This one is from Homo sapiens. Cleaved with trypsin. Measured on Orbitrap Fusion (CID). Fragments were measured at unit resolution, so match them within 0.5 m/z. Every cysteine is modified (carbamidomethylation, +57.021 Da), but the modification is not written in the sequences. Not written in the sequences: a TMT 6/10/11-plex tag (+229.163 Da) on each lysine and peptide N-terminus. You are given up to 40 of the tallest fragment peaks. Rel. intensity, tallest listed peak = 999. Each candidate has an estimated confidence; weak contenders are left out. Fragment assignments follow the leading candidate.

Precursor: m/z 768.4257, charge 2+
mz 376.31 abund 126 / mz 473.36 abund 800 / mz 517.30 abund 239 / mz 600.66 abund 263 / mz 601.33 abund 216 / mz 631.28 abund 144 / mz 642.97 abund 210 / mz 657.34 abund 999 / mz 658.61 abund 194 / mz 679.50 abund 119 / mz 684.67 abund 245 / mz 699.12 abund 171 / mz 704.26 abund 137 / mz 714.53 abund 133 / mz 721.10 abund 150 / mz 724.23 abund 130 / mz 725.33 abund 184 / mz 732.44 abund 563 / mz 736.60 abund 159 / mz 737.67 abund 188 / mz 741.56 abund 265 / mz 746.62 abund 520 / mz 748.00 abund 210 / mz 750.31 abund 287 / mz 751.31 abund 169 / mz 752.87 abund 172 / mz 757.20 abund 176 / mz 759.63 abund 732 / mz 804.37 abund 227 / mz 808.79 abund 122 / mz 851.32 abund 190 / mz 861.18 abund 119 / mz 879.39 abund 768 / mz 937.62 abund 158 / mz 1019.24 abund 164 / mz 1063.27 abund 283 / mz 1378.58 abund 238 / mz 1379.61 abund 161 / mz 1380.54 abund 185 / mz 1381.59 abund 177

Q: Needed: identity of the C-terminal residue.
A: Lysine (K).

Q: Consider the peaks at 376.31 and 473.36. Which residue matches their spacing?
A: The gap comes to 97.05. The residue that fits is proline (P), residue mass 97.05.

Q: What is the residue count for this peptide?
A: 10 residues.

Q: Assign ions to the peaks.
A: 376.31 (y1); 473.36 (y2); 517.30 (b3); 631.28 (b4); 657.34 (y4); 732.44 (b5); 759.63 (precursor-H2O++); 804.37 (y5); 879.39 (b6)

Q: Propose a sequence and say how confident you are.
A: {"GTENTFPSPK": "secure"}

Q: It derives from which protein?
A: Nuclear distribution protein nudE-like 1 (NDEL1, Q9GZM8), residues 224 to 233.

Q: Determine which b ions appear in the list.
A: b3, b4, b5 and b6.